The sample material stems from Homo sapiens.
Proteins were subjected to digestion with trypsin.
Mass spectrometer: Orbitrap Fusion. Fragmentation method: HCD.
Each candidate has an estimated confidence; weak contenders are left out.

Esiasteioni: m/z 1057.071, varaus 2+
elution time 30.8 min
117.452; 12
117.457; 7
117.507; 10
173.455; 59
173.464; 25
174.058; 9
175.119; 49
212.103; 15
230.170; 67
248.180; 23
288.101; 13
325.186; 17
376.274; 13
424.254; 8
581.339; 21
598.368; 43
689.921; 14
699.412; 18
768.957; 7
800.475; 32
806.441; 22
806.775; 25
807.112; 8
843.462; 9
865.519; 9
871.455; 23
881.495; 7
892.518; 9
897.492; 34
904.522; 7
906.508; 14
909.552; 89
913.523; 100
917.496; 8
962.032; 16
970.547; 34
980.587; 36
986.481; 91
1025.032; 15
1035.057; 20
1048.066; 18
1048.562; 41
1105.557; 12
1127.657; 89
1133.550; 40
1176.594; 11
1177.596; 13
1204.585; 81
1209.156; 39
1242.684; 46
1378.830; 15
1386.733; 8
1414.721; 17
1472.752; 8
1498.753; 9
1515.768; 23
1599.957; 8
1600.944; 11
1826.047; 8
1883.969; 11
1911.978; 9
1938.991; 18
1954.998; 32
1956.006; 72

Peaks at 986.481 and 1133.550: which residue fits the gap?
The gap equals 147.069 and corresponds to phenylalanine (F), which has a residue mass of 147.068.

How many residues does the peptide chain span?
The peptide is 16 residues long.

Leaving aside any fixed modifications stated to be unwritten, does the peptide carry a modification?
Yes, list acetylation on the N-terminus and a TMT 6/10/11-plex tag on K5.

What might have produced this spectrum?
{"[Acetyl]-MNPEK[TMT6plex]DFAPLTPNIVR": "99%"}

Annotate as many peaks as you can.
b1	174.058
y1	175.119
internal NP	212.103
whole tag	230.170
b2	288.101
internal PNI	325.186
internal PNIV	424.254
y5-NH3	581.339
y5	598.368
y6	699.412
y12++	800.475
a5	843.462
b5	871.455
y8-NH3	892.518
y14-H2O++	904.522
y8	909.552
y14++	913.523
internal PEK[TMT6plex]DFA	917.496
y15-NH3++	962.032
y15++	970.547
y9	980.587
b6	986.481
precursor-H2O++	1048.066
precursor-NH3++	1048.562
a7	1105.557
y10	1127.657
b7	1133.550
a8	1176.594
a8 M+1	1177.596
b8	1204.585
y11	1242.684
a10	1386.733
b10	1414.721
b11-NH3	1498.753
b11	1515.768
y14	1826.047

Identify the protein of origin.
Protein VAC14 homolog (VAC14, Q08AM6), residues 1 to 16.